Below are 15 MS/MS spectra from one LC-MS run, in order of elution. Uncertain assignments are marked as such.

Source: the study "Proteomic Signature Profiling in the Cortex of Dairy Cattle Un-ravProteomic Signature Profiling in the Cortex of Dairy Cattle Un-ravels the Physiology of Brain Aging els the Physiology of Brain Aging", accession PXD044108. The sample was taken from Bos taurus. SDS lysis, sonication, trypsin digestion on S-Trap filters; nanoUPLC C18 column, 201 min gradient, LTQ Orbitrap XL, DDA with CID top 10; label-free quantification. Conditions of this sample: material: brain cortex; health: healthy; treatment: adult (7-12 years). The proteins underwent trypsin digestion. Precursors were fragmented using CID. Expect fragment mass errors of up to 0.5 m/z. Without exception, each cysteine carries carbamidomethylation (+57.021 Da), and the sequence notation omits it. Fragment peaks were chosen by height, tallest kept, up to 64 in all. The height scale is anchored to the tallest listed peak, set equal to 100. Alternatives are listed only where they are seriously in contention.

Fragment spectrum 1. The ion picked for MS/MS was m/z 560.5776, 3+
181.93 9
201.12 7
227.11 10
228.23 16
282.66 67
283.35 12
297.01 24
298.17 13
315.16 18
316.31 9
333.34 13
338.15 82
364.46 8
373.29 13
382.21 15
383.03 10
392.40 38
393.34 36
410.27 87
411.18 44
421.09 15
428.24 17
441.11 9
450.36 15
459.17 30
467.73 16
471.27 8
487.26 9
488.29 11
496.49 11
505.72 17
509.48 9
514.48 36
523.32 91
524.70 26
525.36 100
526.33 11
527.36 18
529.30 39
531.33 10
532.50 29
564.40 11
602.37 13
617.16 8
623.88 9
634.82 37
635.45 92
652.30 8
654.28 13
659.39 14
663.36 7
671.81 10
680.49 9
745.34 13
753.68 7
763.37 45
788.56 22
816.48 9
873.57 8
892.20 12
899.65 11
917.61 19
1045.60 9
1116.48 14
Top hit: N(deam)GKDQDEEQAPEYR (confidence 85%); alternatively NGKDQ(deam)DEEQAPEYR (confidence 10%)
The site of the modification is ambiguous.
Mods: deamidation on N1
Formula: C68H102N20O30
Organism: Bos taurus
Observed mass: 1678.711 Da
Peak annotations for the first candidate: y2 at 338.15, y4 at 564.40, y4^2 at 282.66, y5 at 635.45, y6 at 763.37, y6^2 at 382.21, b6 at 659.39, b7 at 788.56, b8^2 at 459.17, b9 at 1045.60, b9^2 at 523.32, b10 at 1116.48, b12^2 at 671.81, b13^2 at 753.68, b5-17 at 527.36, b9-18^2 at 514.48, b8-18^2 or y3-17 at 450.36

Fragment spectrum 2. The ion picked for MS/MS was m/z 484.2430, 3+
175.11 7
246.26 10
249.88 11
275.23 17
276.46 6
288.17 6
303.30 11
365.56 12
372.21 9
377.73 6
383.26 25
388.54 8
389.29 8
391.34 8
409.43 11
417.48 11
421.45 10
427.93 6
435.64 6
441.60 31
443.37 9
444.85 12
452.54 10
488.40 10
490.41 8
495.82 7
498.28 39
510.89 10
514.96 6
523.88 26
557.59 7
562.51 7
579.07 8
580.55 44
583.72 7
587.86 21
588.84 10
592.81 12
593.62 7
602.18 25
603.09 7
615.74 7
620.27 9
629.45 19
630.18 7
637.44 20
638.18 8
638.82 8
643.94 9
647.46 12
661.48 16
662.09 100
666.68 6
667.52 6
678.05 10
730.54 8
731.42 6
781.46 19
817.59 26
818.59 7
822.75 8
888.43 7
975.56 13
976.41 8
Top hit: KYLASASTMDHAR (confidence 99%)
Mods: none
Formula: C61H99N19O20S
Organism: Bos taurus
Observed mass: 1449.707 Da
Peak annotations: y1 at 175.11, y2 at 246.26, y3 at 383.26, y4 at 498.28, y4^2 at 249.88, y5 at 629.45, y6 at 730.54, y7 at 817.59, y7^2 at 409.43, y8 at 888.43, y8^2 at 444.85, y9 at 975.56, y9^2 at 488.40, y10^2 at 523.88, y11^2 at 580.55, y12^2 at 662.09, y12^3 at 441.60, b12^2 at 638.82, y10-18^2 at 514.96, b2-17 at 275.23, y7 iso1 at 818.59, y9 iso1 at 976.41

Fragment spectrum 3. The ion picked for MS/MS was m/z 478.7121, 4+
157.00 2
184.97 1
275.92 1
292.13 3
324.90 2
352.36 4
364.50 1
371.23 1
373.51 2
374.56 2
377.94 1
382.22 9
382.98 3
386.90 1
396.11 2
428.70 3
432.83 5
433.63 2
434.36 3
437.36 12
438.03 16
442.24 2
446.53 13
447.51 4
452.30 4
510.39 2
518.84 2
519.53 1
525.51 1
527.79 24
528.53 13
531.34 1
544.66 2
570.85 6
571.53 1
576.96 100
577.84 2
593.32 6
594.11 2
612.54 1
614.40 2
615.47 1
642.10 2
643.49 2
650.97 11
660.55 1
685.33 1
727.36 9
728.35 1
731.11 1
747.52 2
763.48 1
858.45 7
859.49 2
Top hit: SPPGLCN(deam)MYQDGHHAAR (confidence 98%)
Mods: deamidation on N7
Formula: C79H118N26O26S2
Organism: Bos taurus
Observed mass: 1910.819 Da
Peak annotations: y7^2 at 382.22, y8^2 at 446.53, y9^2 at 527.79, y9^3 at 352.36, y10^2 at 593.32, y11^2 at 650.97, y15^3 at 576.96, b5 at 452.30, b7 at 727.36, b8 at 858.45, y4-17 or y8-18^2 at 437.36, b7 iso1 at 728.35, b8 iso1 at 859.49

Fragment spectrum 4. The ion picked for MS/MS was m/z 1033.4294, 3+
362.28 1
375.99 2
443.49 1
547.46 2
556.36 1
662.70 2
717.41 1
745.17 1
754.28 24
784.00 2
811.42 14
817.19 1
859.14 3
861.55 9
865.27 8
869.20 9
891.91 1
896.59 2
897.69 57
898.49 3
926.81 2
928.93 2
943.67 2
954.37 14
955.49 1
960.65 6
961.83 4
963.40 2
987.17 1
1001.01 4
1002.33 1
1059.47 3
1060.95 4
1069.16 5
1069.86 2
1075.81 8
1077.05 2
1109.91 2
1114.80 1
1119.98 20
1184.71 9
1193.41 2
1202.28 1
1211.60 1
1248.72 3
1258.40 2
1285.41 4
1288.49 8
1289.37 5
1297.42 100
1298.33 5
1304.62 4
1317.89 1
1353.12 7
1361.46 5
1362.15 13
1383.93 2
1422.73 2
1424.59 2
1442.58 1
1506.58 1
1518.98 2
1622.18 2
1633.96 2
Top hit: GTGCEPEETVMIGDDCRDDVGGAQN(deam)AGMR (confidence 25%); alternatively GTGCEPEETVMIGDDCRDDVGGAQ(deam)NAGMR (confidence 15%)
The site of the modification is ambiguous.
Observed mass: 3097.266 Da
Peak annotations for the first candidate: y14^2 at 754.28, y16^2 at 869.20, y17^2 at 897.69, y21^2 at 1119.98, y22^2 at 1184.71, y24^2 at 1297.42, y25^2 at 1362.15, b12 at 1304.62, b17^2 or y18^2 at 954.37

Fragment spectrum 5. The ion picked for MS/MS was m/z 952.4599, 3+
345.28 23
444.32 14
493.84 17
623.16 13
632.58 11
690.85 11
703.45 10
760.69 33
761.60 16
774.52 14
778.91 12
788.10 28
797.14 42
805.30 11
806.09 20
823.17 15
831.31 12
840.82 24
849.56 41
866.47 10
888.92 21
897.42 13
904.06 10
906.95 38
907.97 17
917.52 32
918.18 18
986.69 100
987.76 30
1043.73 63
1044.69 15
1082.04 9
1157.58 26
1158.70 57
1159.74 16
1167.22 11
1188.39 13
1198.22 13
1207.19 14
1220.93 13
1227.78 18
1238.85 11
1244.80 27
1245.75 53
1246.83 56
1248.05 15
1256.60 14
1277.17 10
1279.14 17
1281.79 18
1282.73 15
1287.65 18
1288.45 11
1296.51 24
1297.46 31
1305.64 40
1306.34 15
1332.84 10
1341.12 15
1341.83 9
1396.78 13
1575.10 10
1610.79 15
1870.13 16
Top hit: FRGAGTTSSTDSLDTLSN(deam)GPEGCVVVAR (confidence 85%)
Mods: deamidation on N18
Formula: C117H191N35O46S
Organism: Bos taurus
Observed mass: 2854.358 Da
Peak annotations: y3 at 345.28, y4 at 444.32, y6 at 703.45, y7 at 760.69, y9 at 986.69, y9^2 at 493.84, y10 at 1043.73, y11 at 1158.70, y12 at 1245.75, y15^2 at 788.10, b13 at 1281.79, b14 at 1396.78, b16 at 1610.79, b16^2 at 806.09, b17^2 at 849.56, b18^2 at 906.95, b19 at 1870.13, b26^2 at 1305.64, y12-18 at 1227.78, b16-18^2 at 797.14, y7 iso1 at 761.60, y9 iso1 at 987.76, y10 iso1 at 1044.69, y11 iso1 at 1159.74, b13 iso1 at 1282.73

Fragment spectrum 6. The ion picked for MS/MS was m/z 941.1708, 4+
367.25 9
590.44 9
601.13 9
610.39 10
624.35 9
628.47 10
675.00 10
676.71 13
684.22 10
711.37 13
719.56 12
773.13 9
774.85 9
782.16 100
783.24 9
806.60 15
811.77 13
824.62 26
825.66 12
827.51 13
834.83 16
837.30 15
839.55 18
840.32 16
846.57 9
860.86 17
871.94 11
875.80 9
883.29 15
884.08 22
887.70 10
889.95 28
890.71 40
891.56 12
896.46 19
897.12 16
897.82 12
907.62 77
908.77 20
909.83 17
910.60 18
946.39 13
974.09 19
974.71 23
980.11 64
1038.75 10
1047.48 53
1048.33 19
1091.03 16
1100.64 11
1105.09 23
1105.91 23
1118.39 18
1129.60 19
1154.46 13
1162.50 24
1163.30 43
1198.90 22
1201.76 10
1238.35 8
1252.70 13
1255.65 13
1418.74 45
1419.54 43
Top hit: ASAGHTVSITPDDGGADDWETDPDFVNDVSEKEQR isolated at M+1 (confidence 75%)
Observed mass: 3760.654 Da (M+1 peak)
Peak annotations: y13^2 at 782.16, y14^2 at 839.55, y15^2 at 889.95, y17^2 at 1047.48, y18^2 at 1105.09, y19^2 at 1162.50, y22^3 at 837.30, y25^2 at 1418.74, y25^3 at 946.39, y26^3 at 980.11, y33^3 at 1201.76, b7 at 624.35, b8 at 711.37, b9 at 824.62, b13 at 1252.70, b16^2 at 719.56, b18^2 at 834.83, b22-18^2 at 1091.03, b9 iso1 at 825.66

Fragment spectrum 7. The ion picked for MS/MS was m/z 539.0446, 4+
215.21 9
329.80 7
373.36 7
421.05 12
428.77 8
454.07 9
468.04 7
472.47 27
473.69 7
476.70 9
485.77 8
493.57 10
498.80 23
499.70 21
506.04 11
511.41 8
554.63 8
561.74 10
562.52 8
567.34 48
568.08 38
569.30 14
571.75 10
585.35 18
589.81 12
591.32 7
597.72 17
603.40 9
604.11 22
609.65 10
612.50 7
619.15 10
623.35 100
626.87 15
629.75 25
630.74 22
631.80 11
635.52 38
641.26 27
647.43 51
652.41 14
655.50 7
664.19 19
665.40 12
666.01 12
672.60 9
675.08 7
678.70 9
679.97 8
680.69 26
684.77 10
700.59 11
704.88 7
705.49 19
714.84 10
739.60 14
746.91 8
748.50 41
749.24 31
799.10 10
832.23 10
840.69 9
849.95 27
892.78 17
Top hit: no reliable match
Observed mass: 2152.149 Da

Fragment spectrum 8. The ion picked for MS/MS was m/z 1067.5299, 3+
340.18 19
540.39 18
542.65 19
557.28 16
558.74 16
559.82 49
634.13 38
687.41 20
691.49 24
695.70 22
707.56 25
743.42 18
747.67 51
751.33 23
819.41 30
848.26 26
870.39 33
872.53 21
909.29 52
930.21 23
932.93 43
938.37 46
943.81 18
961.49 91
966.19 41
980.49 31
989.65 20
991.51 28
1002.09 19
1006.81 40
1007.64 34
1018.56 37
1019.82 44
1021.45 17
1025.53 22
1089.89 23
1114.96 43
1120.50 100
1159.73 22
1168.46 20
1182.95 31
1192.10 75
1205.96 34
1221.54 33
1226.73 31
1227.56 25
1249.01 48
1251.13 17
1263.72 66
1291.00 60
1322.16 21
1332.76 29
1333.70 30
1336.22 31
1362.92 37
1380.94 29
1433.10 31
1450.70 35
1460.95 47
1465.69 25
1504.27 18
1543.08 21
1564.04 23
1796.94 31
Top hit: NFGEEKIPQSHIQ(deam)QICETVLTSGEDLAR (confidence 30%); alternatively NFGEEKIPQSHIQQ(deam)ICETVLTSGEDLAR (confidence 25%); alternatively NFGEEKIPQ(deam)SHIQQICETVLTSGEDLAR (confidence 25%)
Organism: Bos taurus
Observed mass: 3199.568 Da
Peak annotations for the first candidate: y9 at 961.49, y13 at 1450.70, y14 at 1564.04, y21^2 at 1192.10, y22^2 at 1249.01, b12 at 1380.94, b14^2 at 819.41, b19^2 at 1120.50, b6-18 at 687.41, b9-18 at 1025.53, b20-18^2 at 1168.46, y7 or b19^3 at 747.67, y12 or b23-18^2 at 1291.00

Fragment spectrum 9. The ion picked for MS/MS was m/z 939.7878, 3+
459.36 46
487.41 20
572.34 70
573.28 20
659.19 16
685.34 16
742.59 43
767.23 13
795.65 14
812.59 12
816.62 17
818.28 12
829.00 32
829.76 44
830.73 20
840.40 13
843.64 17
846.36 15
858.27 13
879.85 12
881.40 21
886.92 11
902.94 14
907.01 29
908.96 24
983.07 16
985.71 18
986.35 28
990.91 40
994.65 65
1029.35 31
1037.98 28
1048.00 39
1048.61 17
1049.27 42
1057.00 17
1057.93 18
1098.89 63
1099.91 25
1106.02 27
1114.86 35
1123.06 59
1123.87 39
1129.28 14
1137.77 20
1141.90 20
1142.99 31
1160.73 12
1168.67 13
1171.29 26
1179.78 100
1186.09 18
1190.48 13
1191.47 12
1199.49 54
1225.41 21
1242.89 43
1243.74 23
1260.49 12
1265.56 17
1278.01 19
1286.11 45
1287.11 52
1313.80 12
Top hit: VTNDARENEMDENLEQVSGIIGNLR isolated at M+1 (confidence 55%); alternatively VTNDARENEMDEN(deam)LEQVSGIIGNLR (confidence 10%); alternatively VTNDAR(cit)ENEMDENLEQVSGIIGNLR (confidence 10%); alternatively VTN(deam)DARENEMDENLEQVSGIIGNLR (confidence 5%)
Observed mass: 2816.342 Da (M+1 peak)
Peak annotations for the first candidate: y4 at 459.36, y5 at 572.34, y6 at 685.34, y7 at 742.59, y15^2 at 829.00, b9 at 1029.35, b10 at 1160.73, b14^2 at 816.62, b17^2 at 994.65, b18^2 at 1037.98, b20^2 at 1123.06, b21^2 at 1179.78, b23^2 at 1265.56, y8-17 at 812.59, y11-17 at 1168.67, b17-18^2 at 985.71, y5 iso1 at 573.28

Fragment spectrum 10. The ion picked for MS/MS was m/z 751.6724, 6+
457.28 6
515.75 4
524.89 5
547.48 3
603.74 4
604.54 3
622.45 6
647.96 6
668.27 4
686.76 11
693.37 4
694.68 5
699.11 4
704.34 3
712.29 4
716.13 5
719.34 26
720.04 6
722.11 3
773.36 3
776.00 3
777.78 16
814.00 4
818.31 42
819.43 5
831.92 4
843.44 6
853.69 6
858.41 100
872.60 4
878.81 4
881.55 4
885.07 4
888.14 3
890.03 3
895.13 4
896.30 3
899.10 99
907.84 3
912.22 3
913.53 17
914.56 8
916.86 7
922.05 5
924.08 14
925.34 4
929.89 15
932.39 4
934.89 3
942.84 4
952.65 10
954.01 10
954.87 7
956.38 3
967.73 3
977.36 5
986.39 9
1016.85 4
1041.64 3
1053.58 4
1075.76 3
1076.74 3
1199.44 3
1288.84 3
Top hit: APHETYDVYCYVDHLDGDVFHITAPNKFTFEEAGEECK isolated at M+1 (confidence 80%); alternatively APHETYDVYCYVDHLDGDVFHITAPN(deam)KFTFEEAGEECK (confidence 5%)
The 1 Da shift has two readings: isotope or deamidation.
Organism: Bos taurus
Observed mass: 4503.991 Da (M+1 peak)
Peak annotations for the first candidate: y6 at 693.37, y10 at 1199.44, y16^2 at 929.89, y17^2 at 986.39, b8 at 913.53, b8 iso1 at 914.56

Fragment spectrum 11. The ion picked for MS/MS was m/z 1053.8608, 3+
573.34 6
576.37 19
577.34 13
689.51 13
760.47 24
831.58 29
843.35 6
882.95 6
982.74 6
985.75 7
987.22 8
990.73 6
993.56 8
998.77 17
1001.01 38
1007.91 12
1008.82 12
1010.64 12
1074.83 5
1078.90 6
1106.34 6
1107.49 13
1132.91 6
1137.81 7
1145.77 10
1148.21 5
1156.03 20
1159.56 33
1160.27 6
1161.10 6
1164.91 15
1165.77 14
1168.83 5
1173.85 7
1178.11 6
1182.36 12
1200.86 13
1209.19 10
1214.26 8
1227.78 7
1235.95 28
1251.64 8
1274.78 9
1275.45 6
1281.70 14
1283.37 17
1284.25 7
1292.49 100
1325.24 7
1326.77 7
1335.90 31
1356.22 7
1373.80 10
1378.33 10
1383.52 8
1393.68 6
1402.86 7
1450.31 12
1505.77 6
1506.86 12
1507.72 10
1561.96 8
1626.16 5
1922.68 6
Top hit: RSYSSSSGSLM(ox)PSLESLDLSQVAAISNDLK isolated at M+1 (confidence 85%)
Mods: oxidation on M11
Formula: C132H220N36O51S
Organism: Bos taurus
Observed mass: 3158.561 Da (M+1 peak)
Peak annotations: y5 at 576.37, y6 at 689.51, y7 at 760.47, y8 at 831.58, y11 at 1145.77, y11^2 at 573.34, y13 at 1373.80, y19^2 at 1001.01, b11 at 1159.56, b19^2 at 1007.91, b22^2 at 1164.91, b24^2 at 1235.95, b25^2 at 1292.49, b26^2 at 1335.90, b28^2 at 1450.31, b29^2 at 1506.86, b19-18^2 at 998.77, b25-18^2 at 1283.37

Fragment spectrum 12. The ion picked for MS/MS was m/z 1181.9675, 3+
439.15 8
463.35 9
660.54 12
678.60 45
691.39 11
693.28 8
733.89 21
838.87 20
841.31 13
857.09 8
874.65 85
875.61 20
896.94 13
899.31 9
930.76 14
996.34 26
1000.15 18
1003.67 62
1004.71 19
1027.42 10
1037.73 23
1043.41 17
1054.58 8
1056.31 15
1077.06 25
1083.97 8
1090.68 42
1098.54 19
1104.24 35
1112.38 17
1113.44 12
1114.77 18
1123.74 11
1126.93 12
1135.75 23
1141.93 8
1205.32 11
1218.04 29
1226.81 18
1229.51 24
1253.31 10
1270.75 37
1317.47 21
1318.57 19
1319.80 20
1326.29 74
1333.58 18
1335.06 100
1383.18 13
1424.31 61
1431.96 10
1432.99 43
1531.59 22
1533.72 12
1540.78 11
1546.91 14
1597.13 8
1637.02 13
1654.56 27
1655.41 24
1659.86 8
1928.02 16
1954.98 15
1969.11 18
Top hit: SEAIARPVTSNTAVLTTGLDLLDLSEPVSQTQSK isolated at M+2 (confidence 55%); alternatively SEAIARPVTSN(deam)TAVLTTGLDLLDLSEPVSQTQSK isolated at M+1 (confidence 35%)
The 1 Da shift has two readings: isotope or deamidation.
Organism: Bos taurus
Observed mass: 3542.881 Da (M+2 peak)
Peak annotations for the first candidate: y4 at 463.35, y6 at 678.60, y8 at 874.65, y9 at 1003.67, y10 at 1090.68, y13 at 1431.96, y15 at 1659.86, b17^2 at 857.09, b21^2 at 1056.31, b24^2 at 1226.81, b26^2 at 1335.06, b27^2 at 1383.18, b28^2 at 1432.99, b30^2 at 1540.78, b24-18^2 at 1218.04, b30-18^2 at 1531.59, y8 iso1 at 875.61, y9 iso1 at 1004.71

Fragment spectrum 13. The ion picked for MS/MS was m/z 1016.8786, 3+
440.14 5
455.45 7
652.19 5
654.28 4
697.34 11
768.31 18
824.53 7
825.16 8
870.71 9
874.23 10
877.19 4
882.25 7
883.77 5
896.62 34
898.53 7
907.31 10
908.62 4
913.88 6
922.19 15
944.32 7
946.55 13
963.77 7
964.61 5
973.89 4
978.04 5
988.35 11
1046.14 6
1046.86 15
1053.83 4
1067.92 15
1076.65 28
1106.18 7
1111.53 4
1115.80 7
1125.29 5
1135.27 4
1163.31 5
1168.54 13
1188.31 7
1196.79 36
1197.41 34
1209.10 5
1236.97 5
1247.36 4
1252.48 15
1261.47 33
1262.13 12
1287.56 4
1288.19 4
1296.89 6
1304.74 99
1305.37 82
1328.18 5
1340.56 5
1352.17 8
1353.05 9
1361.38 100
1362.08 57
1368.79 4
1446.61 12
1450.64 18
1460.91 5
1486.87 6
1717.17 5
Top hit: GVGIISEGNETVEDIAARLNIPVSQVNPR isolated at M+1 (confidence 80%); alternatively GVGIISEGNETVEDIAARLN(deam)IPVSQVNPR (confidence 5%)
Observed mass: 3047.614 Da (M+1 peak)
Peak annotations for the first candidate: y8 at 896.62, y12^2 at 697.34, y14^2 at 768.31, y15^2 at 824.53, y16^2 at 882.25, y17^2 at 946.55, y19^2 at 1046.86, y21^2 at 1168.54, y22^2 at 1196.79, y23^2 at 1261.47, y24^2 at 1304.74, y25^2 at 1361.38, y27^2 at 1446.61, b5 at 440.14, b21^2 at 1076.65, b22^2 at 1125.29, y28-18^2 at 1486.87, b24-18^2 at 1209.10, b21-18^2 or b21-17^2 at 1067.92, y23-18^2 or y23-17^2 at 1252.48

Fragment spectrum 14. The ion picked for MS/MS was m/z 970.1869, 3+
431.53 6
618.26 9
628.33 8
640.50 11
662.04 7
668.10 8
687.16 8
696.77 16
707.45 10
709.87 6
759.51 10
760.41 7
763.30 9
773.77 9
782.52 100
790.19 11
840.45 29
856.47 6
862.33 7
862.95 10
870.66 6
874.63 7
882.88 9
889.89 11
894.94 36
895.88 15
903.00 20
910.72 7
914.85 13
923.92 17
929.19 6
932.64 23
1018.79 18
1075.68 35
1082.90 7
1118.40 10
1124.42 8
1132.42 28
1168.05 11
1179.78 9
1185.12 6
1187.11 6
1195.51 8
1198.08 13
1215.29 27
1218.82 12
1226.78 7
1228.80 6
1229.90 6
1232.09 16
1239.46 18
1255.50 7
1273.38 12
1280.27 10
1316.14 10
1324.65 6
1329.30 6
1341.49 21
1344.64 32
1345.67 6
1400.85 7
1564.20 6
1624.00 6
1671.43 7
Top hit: IIGFGSALLEEVDPN(deam)PANFVGAGIIHTR (confidence 50%); alternatively IIGFGSALLEEVDPNPAN(deam)FVGAGIIHTR (confidence 25%)
The site of the modification is ambiguous.
Observed mass: 2907.539 Da
Peak annotations for the first candidate: y6 at 696.77, y9 at 923.92, y11 at 1185.12, y15^2 at 782.52, y16^2 at 840.45, y20^2 at 1075.68, y21^2 at 1132.42, y22^2 at 1168.05, y26^3 at 894.94, b4 at 431.53, b8 at 759.51, b13 at 1344.64, b13 iso1 at 1345.67

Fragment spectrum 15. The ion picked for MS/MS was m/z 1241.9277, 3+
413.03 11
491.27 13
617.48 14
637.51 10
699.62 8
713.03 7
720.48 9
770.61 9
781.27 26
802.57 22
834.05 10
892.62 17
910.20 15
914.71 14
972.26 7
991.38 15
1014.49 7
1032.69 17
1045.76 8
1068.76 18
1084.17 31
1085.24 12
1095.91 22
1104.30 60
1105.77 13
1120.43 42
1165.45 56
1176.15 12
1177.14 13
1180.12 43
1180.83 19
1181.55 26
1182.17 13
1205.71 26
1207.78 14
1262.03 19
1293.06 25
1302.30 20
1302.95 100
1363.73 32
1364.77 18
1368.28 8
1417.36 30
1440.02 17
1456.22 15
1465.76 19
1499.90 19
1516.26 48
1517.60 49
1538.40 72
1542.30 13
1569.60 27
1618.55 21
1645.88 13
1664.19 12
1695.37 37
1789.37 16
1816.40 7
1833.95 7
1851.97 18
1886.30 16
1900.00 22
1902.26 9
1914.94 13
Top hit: ESGMNEEITEPEGISVAVQ(deam)ETEAPYISIACDLIK (confidence 50%); alternatively ESGMNEEITEPEGISVAVQETEAPYISIACDLIK isolated at M+1 (confidence 25%)
The 1 Da shift has two readings: isotope or deamidation.
Observed mass: 3722.761 Da
Peak annotations for the first candidate: y9 at 1032.69, y12 at 1363.73, y16 at 1851.97, y20^2 at 1104.30, y24^2 at 1302.95, b9 at 991.38, b10 at 1120.43, b15^2 at 802.57, b30^2 at 1618.55, y9-18 at 1014.49, y16-18 at 1833.95, b23-18^2 at 1207.78, a5 at 491.27, y22-18^2 or b22^2 at 1180.83, b29^2 or y28^2 at 1538.40, y12 iso1 at 1364.77